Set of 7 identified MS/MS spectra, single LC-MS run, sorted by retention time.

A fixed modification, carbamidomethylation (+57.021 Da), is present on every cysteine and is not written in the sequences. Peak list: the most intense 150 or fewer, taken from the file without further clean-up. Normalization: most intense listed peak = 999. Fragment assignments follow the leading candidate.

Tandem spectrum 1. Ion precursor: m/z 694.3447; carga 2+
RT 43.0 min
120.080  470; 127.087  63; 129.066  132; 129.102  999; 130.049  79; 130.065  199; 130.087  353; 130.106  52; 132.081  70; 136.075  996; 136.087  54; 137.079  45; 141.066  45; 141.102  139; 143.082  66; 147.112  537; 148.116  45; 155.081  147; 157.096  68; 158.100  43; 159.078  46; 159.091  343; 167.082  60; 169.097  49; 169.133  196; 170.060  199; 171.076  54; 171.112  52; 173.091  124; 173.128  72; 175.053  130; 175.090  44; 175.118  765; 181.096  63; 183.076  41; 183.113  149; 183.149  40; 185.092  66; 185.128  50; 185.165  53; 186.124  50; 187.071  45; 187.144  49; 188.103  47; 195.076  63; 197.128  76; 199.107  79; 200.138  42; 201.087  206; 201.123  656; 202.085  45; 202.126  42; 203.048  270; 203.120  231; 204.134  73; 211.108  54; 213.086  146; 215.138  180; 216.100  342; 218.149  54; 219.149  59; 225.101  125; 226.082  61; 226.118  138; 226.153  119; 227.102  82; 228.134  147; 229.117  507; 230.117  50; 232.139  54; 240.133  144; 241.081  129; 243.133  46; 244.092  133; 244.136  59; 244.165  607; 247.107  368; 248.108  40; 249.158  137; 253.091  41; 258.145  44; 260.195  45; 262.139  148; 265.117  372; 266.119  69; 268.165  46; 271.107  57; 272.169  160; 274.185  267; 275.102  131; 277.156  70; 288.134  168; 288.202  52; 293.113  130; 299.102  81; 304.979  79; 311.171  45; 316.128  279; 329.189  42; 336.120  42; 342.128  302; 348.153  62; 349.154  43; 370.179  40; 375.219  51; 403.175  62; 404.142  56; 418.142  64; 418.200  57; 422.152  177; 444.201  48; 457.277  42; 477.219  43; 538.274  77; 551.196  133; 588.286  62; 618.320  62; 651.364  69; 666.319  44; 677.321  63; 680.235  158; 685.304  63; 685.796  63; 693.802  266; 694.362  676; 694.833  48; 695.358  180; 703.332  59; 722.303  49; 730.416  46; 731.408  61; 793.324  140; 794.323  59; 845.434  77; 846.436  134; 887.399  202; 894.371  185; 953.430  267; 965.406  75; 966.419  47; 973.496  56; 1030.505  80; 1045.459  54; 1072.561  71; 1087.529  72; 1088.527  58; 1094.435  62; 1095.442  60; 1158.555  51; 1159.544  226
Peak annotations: 175.118 -> y1, 201.123 -> a2, 202.126 -> a2 isotope, 211.108 -> b2-18, 229.117 -> b2, 418.200 -> y3, 618.320 -> y5, 731.408 -> y6, 846.436 -> y7, 1030.505 -> y9, 1087.529 -> y10, 1088.527 -> y10 isotope, 1158.555 -> y11
Plausible peptides:
  DLAGPSDITVQDR with an M+1 precursor (90%)
Intensity explained: 13%
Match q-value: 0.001
Protein match: Centrosome-associated protein ALMS1 (Alms1, Q8K4E0)
Residues: 2526-2538
Neutral mass: 1386.675 Da (M+1 peak)

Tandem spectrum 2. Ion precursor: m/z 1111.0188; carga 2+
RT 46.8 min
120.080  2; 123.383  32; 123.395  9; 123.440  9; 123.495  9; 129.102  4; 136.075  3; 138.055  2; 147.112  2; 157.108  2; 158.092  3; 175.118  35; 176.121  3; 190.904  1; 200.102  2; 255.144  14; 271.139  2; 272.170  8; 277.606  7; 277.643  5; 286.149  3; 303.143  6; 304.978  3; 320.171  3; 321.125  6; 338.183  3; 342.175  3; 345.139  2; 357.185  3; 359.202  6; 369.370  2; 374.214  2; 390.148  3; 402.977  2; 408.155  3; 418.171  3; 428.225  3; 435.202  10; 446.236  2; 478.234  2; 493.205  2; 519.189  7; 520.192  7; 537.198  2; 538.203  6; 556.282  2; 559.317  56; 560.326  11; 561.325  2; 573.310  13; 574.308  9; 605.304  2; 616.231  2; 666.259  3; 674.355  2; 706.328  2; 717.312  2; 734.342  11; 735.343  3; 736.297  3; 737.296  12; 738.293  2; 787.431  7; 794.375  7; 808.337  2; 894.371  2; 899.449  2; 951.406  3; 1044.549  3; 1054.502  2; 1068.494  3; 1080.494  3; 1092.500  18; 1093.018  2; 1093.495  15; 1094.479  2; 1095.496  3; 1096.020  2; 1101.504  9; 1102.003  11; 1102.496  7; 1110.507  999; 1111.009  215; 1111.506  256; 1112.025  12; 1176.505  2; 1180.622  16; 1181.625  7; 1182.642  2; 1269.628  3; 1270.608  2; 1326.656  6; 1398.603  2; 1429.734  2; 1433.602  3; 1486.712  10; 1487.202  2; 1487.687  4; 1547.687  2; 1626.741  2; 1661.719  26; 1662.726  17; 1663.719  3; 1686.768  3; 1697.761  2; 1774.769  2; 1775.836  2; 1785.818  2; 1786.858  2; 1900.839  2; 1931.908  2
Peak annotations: 136.075 -> imm Y, 157.108 -> y1-18, 158.092 -> y1-17, 175.118 -> y1, 176.121 -> y1 isotope, 255.144 -> y2-17, 272.170 -> y2, 303.143 -> b2-17, 320.171 -> b2, 342.175 -> y3-17, 359.202 -> y3, 418.171 -> b3-17, 428.225 -> y4-18, 435.202 -> b3, 446.236 -> y4, 559.317 -> y5, 560.326 -> y5 isotope, 561.325 -> y5 2nd isotope, 605.304 -> b5, 674.355 -> y6, 717.312 -> b12^2+, 734.342 -> b6, 735.343 -> b6 isotope, 787.431 -> y7, 894.371 -> b7, 899.449 -> y8-17, 951.406 -> b8, 1101.504 -> p-18^2+, 1102.003 -> p-18^2+ isotope, 1102.496 -> p-18^2+ 2nd isotope, 1176.505 -> b10, 1269.628 -> y11, 1326.656 -> y12, 1433.602 -> b12, 1486.712 -> y13, 1661.719 -> b14, 1662.726 -> b14 isotope, 1663.719 -> b14 2nd isotope, 1686.768 -> y15, 1774.769 -> b15, 1785.818 -> y16, 1900.839 -> y17
Plausible peptides:
  YRDVAECGPQQELDLSSPR with an M+1 precursor (99%)
Intensity explained: 15%
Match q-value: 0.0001
Protein match: Mini-chromosome maintenance complex-binding protein (Mcmbp, Q8R3C0)
Residues: 102-120
Neutral mass: 2220.023 Da (M+1 peak)

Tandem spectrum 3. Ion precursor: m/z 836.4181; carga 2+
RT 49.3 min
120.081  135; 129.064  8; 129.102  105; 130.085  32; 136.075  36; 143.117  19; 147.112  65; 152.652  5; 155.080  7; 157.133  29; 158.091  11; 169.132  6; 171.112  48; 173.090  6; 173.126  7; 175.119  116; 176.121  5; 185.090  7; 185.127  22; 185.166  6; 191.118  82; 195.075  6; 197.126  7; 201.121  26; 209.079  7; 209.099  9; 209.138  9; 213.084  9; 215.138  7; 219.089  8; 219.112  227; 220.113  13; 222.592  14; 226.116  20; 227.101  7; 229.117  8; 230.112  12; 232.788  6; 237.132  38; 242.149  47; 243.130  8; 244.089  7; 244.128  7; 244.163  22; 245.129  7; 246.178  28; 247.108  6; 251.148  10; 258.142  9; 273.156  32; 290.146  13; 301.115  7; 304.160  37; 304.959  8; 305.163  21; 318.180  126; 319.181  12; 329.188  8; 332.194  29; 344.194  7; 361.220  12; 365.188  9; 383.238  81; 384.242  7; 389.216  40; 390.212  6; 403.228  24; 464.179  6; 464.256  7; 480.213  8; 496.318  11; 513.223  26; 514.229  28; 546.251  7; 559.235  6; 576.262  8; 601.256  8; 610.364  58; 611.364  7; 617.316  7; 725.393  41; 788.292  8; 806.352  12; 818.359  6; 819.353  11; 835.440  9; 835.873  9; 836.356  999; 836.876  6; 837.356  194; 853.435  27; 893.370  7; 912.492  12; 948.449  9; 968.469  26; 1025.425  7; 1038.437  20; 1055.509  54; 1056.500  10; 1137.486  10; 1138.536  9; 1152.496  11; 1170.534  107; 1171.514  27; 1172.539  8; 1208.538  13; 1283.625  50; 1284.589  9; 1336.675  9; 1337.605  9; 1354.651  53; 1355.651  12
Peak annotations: 120.081 -> imm F, 129.102 -> y1-18, 130.085 -> y1-17, 143.117 -> int. AV-28, 147.112 -> y1, 157.133 -> int. AL-28, 171.112 -> int. AV, 185.127 -> int. AL, 191.118 -> a2, 201.121 -> int. LD-28, 209.138 -> int. HV-28, 219.112 -> b2, 220.113 -> b2 isotope, 229.117 -> int. LD, 237.132 -> int. HV, 242.149 -> int. AVA, 246.178 -> y2, 251.148 -> int. IH, 318.180 -> b3, 319.181 -> b3 isotope, 361.220 -> a4, 365.188 -> int. NIH, 383.238 -> y3, 384.242 -> y3 isotope, 389.216 -> b4, 464.256 -> int. NIHV, 496.318 -> y4, 610.364 -> y5, 611.364 -> y5 isotope, 725.393 -> y6, 968.469 -> y8, 1055.509 -> y9, 1170.534 -> y10, 1283.625 -> y11, 1354.651 -> y12, 1355.651 -> y12 isotope
Plausible peptides:
  FAVALDSDQN[Deamidated]NIHVK (98%)
Intensity explained: 44%
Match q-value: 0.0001
Protein match: Transcription elongation factor SPT5 (Supt5h, O55201)
Residues: 581-595
Neutral mass: 1670.822 Da

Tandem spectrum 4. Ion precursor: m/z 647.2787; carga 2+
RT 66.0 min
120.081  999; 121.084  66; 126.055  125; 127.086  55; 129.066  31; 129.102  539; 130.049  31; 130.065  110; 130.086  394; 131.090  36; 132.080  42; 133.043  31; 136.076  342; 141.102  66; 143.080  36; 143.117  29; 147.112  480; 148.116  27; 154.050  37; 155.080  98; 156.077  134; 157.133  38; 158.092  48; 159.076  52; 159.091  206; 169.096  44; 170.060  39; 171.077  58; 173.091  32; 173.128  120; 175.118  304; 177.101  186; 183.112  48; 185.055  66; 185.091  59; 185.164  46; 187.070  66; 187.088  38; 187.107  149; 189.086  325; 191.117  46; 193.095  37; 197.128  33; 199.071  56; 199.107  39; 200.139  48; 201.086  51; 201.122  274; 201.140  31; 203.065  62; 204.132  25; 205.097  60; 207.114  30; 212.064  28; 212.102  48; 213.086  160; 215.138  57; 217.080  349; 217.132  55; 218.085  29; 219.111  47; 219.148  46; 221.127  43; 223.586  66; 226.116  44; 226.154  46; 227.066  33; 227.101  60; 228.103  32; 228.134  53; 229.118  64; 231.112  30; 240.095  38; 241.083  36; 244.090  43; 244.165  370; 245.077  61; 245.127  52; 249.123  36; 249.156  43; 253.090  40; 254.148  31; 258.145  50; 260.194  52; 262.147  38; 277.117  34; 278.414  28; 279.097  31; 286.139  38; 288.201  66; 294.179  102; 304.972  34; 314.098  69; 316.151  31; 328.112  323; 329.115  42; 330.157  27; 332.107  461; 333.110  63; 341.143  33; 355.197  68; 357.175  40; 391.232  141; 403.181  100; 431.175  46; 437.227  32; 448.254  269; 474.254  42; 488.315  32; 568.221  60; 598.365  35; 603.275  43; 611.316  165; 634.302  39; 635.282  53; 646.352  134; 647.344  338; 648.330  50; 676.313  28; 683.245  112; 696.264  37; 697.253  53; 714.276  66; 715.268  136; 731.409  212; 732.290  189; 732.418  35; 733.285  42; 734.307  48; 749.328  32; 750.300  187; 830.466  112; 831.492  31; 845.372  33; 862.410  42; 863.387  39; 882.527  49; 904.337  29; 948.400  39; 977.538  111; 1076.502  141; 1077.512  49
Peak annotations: 120.081 -> imm F, 121.084 -> imm F isotope, 127.086 -> int. GP-28, 129.102 -> y1-18, 130.086 -> y1-17, 131.090 -> y1-17 isotope, 136.076 -> imm Y, 147.112 -> y1, 148.116 -> y1 isotope, 155.080 -> int. GP, 189.086 -> a2, 199.071 -> b2-18, 217.080 -> b2, 217.132 -> int. PF-28, 218.085 -> b2 isotope, 227.066 -> int. ED-18, 245.077 -> int. ED, 245.127 -> int. PF, 294.179 -> y2, 314.098 -> b3-18, 332.107 -> b3, 333.110 -> b3 isotope, 391.232 -> y3, 403.181 -> a4, 431.175 -> b4, 448.254 -> y4, 611.316 -> y5, 683.245 -> b6, 732.290 -> y6-18, 750.300 -> y6, 845.372 -> y7-18, 863.387 -> y7
Plausible peptides:
  SEDVLDYGPFK with an aluminium ion in place of three protons (+23.958 Da); the site is not settled (90%)
Protein match: Dolichyl-diphosphooligosaccharide--protein glycosyltransferase subunit 1 (Rpn1, Q91YQ5)
Residues: 195-205
Neutral mass: 1292.543 Da

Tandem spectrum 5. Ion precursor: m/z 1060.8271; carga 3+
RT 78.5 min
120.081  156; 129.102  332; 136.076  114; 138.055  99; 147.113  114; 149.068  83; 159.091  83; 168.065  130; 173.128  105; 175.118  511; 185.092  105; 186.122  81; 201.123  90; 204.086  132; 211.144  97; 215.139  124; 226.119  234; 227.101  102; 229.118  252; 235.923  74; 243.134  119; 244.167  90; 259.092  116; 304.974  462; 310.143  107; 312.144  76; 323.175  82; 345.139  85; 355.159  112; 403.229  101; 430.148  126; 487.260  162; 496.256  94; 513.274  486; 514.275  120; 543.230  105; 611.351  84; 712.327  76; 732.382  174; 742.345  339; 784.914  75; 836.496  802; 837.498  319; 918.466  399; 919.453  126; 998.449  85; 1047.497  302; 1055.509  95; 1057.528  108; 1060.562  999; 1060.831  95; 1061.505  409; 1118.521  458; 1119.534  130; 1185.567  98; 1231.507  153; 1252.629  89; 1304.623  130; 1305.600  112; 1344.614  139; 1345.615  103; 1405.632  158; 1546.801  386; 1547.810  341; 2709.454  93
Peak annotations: 159.091 -> imm W, 175.118 -> y1, 201.123 -> a2, 229.118 -> b2, 323.175 -> y5^2+, 345.139 -> int. TNE, 403.229 -> y3, 732.382 -> y6, 918.466 -> y7, 1047.497 -> y8, 1304.623 -> y11, 1344.614 -> b12, 1345.615 -> b12 isotope, 1405.632 -> y12
Plausible peptides:
  LDTNESAKQEDILESTTDAAEWSLEVER with an M+1 precursor (90%)
Intensity explained: 21%
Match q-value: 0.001
Protein match: Intraflagellar transport protein 57 homolog (Ift57, Q8BXG3)
Residues: 218-245
Neutral mass: 3179.459 Da (M+1 peak)

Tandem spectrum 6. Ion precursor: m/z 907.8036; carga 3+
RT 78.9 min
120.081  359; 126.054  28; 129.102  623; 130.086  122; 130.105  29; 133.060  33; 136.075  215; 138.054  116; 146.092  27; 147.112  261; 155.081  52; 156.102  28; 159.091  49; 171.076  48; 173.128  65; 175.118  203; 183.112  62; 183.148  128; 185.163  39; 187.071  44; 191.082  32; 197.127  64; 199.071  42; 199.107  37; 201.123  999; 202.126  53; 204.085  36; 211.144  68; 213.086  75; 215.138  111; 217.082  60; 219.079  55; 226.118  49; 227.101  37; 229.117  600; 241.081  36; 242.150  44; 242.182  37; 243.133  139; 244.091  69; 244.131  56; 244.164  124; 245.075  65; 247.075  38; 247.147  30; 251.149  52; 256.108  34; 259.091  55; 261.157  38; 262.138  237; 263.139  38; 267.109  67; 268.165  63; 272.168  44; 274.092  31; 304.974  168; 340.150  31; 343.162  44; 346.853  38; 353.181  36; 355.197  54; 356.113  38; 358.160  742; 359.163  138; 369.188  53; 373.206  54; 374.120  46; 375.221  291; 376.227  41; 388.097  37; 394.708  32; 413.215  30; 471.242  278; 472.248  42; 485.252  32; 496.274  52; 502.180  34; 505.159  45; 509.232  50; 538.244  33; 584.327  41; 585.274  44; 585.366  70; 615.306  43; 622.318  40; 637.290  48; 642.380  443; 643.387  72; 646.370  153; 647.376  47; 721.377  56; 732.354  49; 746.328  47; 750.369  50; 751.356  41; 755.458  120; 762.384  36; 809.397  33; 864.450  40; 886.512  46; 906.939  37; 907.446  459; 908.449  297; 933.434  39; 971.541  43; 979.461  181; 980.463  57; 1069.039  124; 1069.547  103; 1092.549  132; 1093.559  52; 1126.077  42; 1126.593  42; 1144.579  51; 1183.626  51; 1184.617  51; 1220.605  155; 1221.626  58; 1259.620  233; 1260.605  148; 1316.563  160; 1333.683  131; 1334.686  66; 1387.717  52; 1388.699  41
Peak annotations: 129.102 -> y1-18, 130.086 -> y1-17, 130.105 -> y1-18 isotope, 147.112 -> y1, 155.081 -> int. GP, 183.148 -> int. PI-28, 201.123 -> a2, 202.126 -> a2 isotope, 211.144 -> int. PI, 215.138 -> int. IE-28, 217.082 -> int. DE-28, 229.117 -> b2, 241.081 -> int. EE-18, 242.150 -> int. LQ, 243.133 -> int. IE, 244.131 -> y2-18, 245.075 -> int. DE, 251.149 -> int. IH, 259.091 -> int. EE, 262.138 -> y2, 263.139 -> y2 isotope, 267.109 -> int. HE, 268.165 -> int. IGP, 340.150 -> b3-18, 358.160 -> b3, 359.163 -> b3 isotope, 374.120 -> int. DEE, 375.221 -> y3, 376.227 -> y3 isotope, 471.242 -> b4, 472.248 -> b4 isotope, 505.159 -> int. DEEM, 509.232 -> int. IHEE, 584.327 -> b5, 585.366 -> y5, 642.380 -> y6, 643.387 -> y6 isotope, 721.377 -> b6, 755.458 -> y7, 886.512 -> y8, 979.461 -> b8, 980.463 -> b8 isotope, 1069.039 -> y18^2+, 1069.547 -> y18^2+ isotope, 1092.549 -> b9, 1093.559 -> b9 isotope, 1126.593 -> y10-18, 1144.579 -> y10, 1220.605 -> b10, 1221.626 -> b21-17^2+, 1259.620 -> y11, 1333.683 -> b11, 1334.686 -> b11 isotope, 1387.717 -> y12
Plausible peptides:
  DIEIIHEELQLKDEEMIGPILDK with an M+1 precursor (99%)
Intensity explained: 62%
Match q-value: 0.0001
Protein match: Obg-like ATPase 1 (Ola1, Q9CZ30)
Residues: 144-166
Neutral mass: 2720.389 Da (M+1 peak)

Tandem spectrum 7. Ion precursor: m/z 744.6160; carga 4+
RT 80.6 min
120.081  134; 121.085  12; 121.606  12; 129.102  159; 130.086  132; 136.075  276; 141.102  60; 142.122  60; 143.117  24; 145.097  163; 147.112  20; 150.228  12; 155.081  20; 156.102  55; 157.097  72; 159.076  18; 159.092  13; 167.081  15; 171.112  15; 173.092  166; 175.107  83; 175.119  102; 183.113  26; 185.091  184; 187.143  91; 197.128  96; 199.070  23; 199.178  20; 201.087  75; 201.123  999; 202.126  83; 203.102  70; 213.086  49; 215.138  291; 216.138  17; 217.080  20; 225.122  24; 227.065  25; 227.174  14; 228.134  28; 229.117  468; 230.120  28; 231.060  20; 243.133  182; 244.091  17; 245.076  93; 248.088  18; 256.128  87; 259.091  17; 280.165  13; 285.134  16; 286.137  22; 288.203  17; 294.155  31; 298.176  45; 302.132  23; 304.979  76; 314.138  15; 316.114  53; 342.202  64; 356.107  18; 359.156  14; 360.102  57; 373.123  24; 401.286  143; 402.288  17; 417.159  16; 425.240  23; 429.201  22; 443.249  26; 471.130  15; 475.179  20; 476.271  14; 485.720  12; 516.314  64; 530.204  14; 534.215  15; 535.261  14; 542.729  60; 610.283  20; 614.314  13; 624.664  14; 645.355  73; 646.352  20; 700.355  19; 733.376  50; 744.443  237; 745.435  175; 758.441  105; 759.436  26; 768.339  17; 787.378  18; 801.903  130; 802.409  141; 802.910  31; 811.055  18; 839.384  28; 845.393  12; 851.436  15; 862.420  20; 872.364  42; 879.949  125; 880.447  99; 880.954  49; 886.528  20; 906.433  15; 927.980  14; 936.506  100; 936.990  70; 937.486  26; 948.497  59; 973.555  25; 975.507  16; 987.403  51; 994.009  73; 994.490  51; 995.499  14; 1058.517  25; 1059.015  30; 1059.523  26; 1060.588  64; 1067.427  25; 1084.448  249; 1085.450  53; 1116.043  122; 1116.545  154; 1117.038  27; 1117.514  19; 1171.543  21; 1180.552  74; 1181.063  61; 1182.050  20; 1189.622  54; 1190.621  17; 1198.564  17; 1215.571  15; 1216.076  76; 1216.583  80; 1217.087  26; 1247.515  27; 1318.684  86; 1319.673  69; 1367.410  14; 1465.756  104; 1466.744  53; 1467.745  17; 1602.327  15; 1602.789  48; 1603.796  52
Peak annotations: 120.081 -> imm F, 121.085 -> imm F isotope, 129.102 -> int. GV-28, 143.117 -> int. LG-28, 145.097 -> int. TA-28, 155.081 -> int. TA-18, 157.097 -> int. GV, 171.112 -> int. LG, 173.092 -> int. TA, 175.107 -> int. TT-28, 175.119 -> y1, 185.091 -> int. TT-18, 187.143 -> int. IT-28, 197.128 -> int. IT-18, 199.070 -> int. ES-18, 199.178 -> int. II-28, 201.087 -> int. AE, 201.123 -> a2, 202.126 -> a2 isotope, 203.102 -> int. TT, 215.138 -> int. IT, 217.080 -> int. ES, 225.122 -> int. LE-18, 227.065 -> int. ED-18, 227.174 -> int. II, 229.117 -> b2, 230.120 -> b2 isotope, 243.133 -> int. LE, 245.076 -> int. ED, 259.091 -> int. EE, 285.134 -> int. HF, 286.137 -> int. DLG, 288.203 -> y2, 294.155 -> int. GVH, 302.132 -> int. TAE, 316.114 -> int. AED, 342.202 -> b3, 360.102 -> int. DED, 401.286 -> y3, 402.288 -> y3 isotope, 417.159 -> int. TAED, 425.240 -> b4-18, 443.249 -> b4, 516.314 -> y4, 624.664 -> y16^3+, 645.355 -> y5, 733.376 -> y12^2+, 758.441 -> y6, 787.378 -> y20^3+, 801.903 -> y13^2+, 802.409 -> y13^2+ isotope, 802.910 -> y13^2+ 2nd isotope, 811.055 -> y21^3+, 851.436 -> y14^2+, 879.949 -> y15^2+, 880.447 -> y15^2+ isotope, 880.954 -> y15^2+ 2nd isotope, 886.528 -> y7, 927.980 -> y16-17^2+, 936.506 -> y16^2+, 973.555 -> y8, 994.009 -> y17^2+, 1058.517 -> y18^2+, 1059.015 -> y18^2+ isotope, 1059.523 -> y18^2+ 2nd isotope, 1060.588 -> y9, 1116.043 -> y19^2+, 1116.545 -> y19^2+ isotope, 1117.038 -> y19^2+ 2nd isotope, 1171.543 -> y20-18^2+, 1180.552 -> y20^2+, 1181.063 -> y20^2+ isotope, 1189.622 -> y10, 1190.621 -> y10 isotope, 1198.564 -> b11-18, 1216.076 -> y21^2+, 1216.583 -> y21^2+ isotope, 1217.087 -> y21^2+ 2nd isotope, 1318.684 -> y11, 1465.756 -> y12, 1602.789 -> y13, 1603.796 -> y13 isotope
Plausible peptides:
  DIITTAEDEDLGVHFEESSKLEDLLR with an M+1 precursor (99%)
Intensity explained: 70%
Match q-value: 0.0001
Protein match: X-ray repair cross-complementing protein 6 (Xrcc6, P23475)
Residues: 217-242
Neutral mass: 2974.435 Da (M+1 peak)

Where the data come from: The origin of the sample is Mus musculus. Sample conditions: material: male germ cells; fraction: fraction 1. The digesting enzyme was trypsin. Fragmentation: HCD; instrument: Q Exactive HF.